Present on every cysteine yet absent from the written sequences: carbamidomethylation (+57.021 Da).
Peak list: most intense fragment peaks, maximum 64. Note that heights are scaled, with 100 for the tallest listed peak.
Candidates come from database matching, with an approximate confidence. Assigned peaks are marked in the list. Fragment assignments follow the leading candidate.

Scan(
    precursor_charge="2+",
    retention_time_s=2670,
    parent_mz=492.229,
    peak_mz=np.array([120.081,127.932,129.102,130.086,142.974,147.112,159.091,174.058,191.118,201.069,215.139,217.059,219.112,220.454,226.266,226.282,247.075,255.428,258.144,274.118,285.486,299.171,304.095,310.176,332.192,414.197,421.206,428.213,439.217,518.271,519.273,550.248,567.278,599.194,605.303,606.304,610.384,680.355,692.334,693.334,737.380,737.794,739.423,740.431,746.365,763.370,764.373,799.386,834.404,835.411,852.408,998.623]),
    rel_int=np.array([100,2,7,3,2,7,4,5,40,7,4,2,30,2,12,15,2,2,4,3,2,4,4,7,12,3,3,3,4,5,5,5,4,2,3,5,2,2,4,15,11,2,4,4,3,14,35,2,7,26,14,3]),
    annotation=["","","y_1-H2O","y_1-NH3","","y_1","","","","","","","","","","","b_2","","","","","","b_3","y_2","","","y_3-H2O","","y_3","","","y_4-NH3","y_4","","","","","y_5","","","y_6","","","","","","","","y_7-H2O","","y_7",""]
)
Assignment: MDGLQEYK - very strong
Mods: none | Monoisotopic mass: 982.4430 Da | Explained intensity: 17% | Bonds covered: 7 of 7 | Protein: DNA-directed RNA polymerase subunit (rpoC1, A0A218N8D6) | Taxon: Chlamydomonas reinhardtii | Measured neutral mass: 982.443 Da | Residues the ladder does not order: none

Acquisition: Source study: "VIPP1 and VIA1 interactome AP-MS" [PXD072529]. The study's record names Synechocystis sp. PCC 6803 and Chlamydomonas reinhardtii. Conditions of this sample: extract: co-immunoprecipitation eluate, in-gel trypsin digest. The proteins underwent trypsin digestion. The fragmentation method was HCD.